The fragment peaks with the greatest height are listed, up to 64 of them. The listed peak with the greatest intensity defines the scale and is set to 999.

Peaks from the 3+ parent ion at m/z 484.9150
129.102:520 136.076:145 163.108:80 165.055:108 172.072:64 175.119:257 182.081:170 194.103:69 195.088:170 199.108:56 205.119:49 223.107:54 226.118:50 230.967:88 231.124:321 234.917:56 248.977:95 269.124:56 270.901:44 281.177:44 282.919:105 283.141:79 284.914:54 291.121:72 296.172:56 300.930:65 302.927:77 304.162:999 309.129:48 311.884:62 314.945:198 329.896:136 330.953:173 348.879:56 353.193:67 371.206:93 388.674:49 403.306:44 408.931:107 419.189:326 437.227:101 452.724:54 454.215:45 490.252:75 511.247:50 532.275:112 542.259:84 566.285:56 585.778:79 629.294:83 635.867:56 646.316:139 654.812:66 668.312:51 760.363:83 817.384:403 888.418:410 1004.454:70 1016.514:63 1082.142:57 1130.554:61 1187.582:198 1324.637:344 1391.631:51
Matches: {"KHGNKAGNNIDER": "very strong"}
Modifications: none
Elemental formula: C58H97N23O21
Precursor error: +0.2 ppm
Bonds covered: 12 of 12
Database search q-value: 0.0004
Species: Caenorhabditis elegans
Precursor neutral mass: 1451.723 Da
Fragment annotation:
129.102 520 ?
136.076 145 ?
163.108 80 ?
165.055 108 ?
172.072 64 internal GN
175.119 257 y1
182.081 170 ?
194.103 69 ?
195.088 170 internal HG
199.108 56 ?
205.119 49 ?
223.107 54 ?
226.118 50 ?
230.967 88 ?
231.124 321 ?
234.917 56 ?
248.977 95 ?
269.124 56 ?
270.901 44 ?
281.177 44 ?
282.919 105 ?
283.141 79 ?
284.914 54 ?
291.121 72 ?
296.172 56 ?
300.930 65 ?
302.927 77 ?
304.162 999 y2
309.129 48 internal HGN
311.884 62 ?
314.945 198 ?
329.896 136 ?
330.953 173 ?
348.879 56 ?
353.193 67 ?
371.206 93 internal GNKA
388.674 49 ?
403.306 44 ?
408.931 107 ?
419.189 326 y3
437.227 101 b4
452.724 54 b9-NH3^2+
454.215 45 ?
490.252 75 ?
511.247 50 ?
532.275 112 y4
542.259 84 ?
566.285 56 b11-H2O^2+
585.778 79 y11-NH3^2+
629.294 83 y5-NH3
635.867 56 ?
646.316 139 y5
654.812 66 ?
668.312 51 ?
760.363 83 y6
817.384 403 y7
888.418 410 y8
1004.454 70 ?
1016.514 63 y9
1082.142 57 ?
1130.554 61 y10
1187.582 198 y11
1324.637 344 y12
1391.631 51 ?

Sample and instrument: Material from Caenorhabditis elegans was analysed. The sample: strain: syp-4::ha(ie29); gfp::cosa-1(meIs8); genotype: HA-tagged SYP-4, GFP-tagged COSA-1; material: meiotic nuclei from germline; time: young adult (48 hours after L1); medium: peptone-enriched nematode growth medium with E. coli OP50; treatment: bait: anti-HA antibody (SYP-4::HA); extract: anti-HA immunoprecipitation, in-gel digestion. The digestion used chymotrypsin.